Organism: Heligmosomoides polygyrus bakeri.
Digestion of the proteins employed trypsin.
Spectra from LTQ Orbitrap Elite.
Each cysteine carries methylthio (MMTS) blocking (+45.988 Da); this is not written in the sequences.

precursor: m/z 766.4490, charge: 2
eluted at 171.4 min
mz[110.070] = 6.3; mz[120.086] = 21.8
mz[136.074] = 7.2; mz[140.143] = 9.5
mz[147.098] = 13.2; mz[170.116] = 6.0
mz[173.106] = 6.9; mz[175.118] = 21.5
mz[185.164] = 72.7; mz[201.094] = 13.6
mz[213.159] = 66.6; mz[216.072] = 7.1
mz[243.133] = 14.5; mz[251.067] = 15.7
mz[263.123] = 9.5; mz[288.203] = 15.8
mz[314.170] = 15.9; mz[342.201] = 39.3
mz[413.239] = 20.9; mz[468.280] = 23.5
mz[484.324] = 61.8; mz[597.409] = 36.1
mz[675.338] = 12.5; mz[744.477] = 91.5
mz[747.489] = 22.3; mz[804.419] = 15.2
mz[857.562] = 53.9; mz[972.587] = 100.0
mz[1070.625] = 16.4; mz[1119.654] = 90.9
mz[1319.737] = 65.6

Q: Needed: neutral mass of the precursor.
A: The expression (m/z − 1.00728) × 2 evaluates to 1530.883 Da.

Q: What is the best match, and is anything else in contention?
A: VLEAFDLFLPIVR (0.99)

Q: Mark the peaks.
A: 175.118 y1, 185.164 a2, 213.159 b2, 243.133 int. LE, 314.170 int. LEA, 342.201 b3, 413.239 b4, 484.324 y4, 597.409 y5, 675.338 b6, 744.477 y6, 857.562 y7, 972.587 y8, 1119.654 y9, 1319.737 y11

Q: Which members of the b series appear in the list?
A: b2, b3, b4 and b6.

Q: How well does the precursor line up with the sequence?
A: Theory gives m/z 766.4478; the error is then +1.6 ppm.

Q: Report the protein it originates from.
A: adenosine deaminase (HPBE_LOCUS2855, A0A183F9L2), residues 82 to 94.